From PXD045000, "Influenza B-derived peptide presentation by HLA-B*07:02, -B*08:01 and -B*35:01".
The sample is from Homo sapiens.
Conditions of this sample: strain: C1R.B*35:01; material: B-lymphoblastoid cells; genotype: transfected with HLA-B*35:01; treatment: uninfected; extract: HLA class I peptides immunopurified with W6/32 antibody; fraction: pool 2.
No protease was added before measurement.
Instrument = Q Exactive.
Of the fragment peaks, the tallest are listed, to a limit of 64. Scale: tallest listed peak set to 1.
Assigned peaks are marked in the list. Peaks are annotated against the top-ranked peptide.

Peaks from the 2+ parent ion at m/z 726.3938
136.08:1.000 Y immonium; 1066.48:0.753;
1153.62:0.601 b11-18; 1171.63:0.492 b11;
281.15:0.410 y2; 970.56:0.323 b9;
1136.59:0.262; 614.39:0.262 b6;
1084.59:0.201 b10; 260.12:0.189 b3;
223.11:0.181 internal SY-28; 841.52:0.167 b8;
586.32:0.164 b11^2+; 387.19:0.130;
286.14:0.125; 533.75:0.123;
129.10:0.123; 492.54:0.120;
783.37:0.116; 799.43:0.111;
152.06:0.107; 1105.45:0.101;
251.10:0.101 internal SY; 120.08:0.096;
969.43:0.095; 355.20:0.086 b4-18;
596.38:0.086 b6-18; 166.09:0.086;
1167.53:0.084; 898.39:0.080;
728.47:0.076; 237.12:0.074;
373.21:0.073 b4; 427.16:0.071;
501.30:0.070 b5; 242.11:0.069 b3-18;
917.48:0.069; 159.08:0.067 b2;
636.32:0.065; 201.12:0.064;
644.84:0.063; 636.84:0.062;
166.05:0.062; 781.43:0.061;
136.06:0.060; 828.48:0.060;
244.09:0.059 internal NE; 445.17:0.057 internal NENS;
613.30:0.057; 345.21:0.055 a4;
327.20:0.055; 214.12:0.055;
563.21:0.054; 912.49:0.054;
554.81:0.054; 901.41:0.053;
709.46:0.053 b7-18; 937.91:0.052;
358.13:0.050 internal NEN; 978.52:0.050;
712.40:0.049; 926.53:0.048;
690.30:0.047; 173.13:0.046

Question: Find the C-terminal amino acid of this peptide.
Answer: Valine [V].

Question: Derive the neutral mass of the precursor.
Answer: Mass (neutral) 1450.773 Da, computed as (m/z − 1.00728) × 2.

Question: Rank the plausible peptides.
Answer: TGTIKLLNENSYV, probability 99%

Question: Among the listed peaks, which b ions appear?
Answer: b2, b3, b4, b5, b6, b8, b9, b10 and b11.

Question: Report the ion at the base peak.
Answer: The annotation at m/z 136.08 is Y immonium, which stands for the immonium ion of tyrosine.